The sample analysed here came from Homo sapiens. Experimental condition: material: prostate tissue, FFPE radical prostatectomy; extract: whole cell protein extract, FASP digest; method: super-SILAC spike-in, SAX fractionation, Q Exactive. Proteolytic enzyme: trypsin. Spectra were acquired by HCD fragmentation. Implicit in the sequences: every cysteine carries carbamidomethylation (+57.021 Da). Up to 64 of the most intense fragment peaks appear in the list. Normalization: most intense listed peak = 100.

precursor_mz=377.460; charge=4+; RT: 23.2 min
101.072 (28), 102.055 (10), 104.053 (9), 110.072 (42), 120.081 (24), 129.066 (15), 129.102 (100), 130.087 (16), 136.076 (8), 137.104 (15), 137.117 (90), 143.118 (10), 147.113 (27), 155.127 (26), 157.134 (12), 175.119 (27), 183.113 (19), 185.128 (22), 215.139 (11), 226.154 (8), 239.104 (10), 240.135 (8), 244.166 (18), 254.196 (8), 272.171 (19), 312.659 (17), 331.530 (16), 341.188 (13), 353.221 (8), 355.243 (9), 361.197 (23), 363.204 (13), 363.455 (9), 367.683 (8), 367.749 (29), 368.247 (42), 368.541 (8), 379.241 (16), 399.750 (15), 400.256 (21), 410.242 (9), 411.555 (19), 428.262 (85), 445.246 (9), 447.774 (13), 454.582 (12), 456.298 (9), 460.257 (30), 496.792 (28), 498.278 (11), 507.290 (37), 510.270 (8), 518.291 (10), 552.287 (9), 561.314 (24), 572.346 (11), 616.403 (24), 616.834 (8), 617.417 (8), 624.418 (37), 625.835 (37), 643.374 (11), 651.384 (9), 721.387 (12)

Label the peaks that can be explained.
175.12 is y1 | 272.17 is y2 | 399.75 is y7++ | 428.26 is y8++ | 496.79 is y9++ | 331.53 is y9+++ | 561.31 is y10++ | 625.84 is y11++ | 460.26 is y12+++ | 363.20 is y13++++ | 129.07 is b2 | 498.28 is y4-NH3 | 616.83 is y11-H2O++ | 240.14 is b3-NH3 | 120.08 is b3-H2O++ | 101.07 is a2 | 102.06 is E immonium | 110.07 is H immonium | 363.46 is y13++++ isotope

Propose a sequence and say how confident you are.
GAKEEHGGLIRSPR
Estimated confidence: 99%